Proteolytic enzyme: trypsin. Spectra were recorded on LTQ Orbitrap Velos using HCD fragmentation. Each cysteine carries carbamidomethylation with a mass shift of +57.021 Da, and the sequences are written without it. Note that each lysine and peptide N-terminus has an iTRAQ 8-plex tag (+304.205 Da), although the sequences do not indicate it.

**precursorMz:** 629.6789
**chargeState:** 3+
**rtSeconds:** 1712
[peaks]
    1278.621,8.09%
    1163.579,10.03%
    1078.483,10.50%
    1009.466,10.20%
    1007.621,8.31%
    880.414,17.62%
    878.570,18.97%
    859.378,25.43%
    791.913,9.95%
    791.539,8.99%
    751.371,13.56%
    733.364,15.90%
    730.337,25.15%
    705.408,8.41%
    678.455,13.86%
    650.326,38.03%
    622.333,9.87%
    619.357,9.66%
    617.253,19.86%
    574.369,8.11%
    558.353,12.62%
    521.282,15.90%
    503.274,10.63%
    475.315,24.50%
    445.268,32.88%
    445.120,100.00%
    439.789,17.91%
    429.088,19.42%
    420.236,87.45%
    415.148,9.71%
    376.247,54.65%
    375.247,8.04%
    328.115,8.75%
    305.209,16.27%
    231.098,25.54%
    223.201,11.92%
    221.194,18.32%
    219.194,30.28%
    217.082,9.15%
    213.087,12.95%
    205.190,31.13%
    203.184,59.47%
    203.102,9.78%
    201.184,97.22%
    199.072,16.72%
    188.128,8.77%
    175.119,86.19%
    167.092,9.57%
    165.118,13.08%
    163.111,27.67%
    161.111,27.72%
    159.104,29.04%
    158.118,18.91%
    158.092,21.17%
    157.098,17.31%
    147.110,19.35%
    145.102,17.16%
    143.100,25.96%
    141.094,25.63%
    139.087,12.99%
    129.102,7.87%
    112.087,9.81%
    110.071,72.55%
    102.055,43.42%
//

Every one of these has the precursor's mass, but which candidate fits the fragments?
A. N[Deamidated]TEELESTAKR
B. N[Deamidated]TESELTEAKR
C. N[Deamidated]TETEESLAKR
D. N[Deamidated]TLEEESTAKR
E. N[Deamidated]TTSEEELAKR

Best fit: C

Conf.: very strong
Ion assignments: {"imm E": 102.055, "imm R-NH3": 112.087, "y1-NH3+": 158.092, "y1+": 175.119, "tag ion": 305.209, "b1+": 420.236, "y5++": 439.789, "b2-H2O+": 503.274, "b2+": 521.282, "y8++": 619.357, "a3+": 622.333, "b3+": 650.326, "y3+": 678.455, "b4-H2O+": 733.364, "b4+": 751.371, "y4+": 791.539, "y5+": 878.570, "b5+": 880.414, "y6+": 1007.621, "b6+": 1009.466, "b7-H2O+": 1078.483}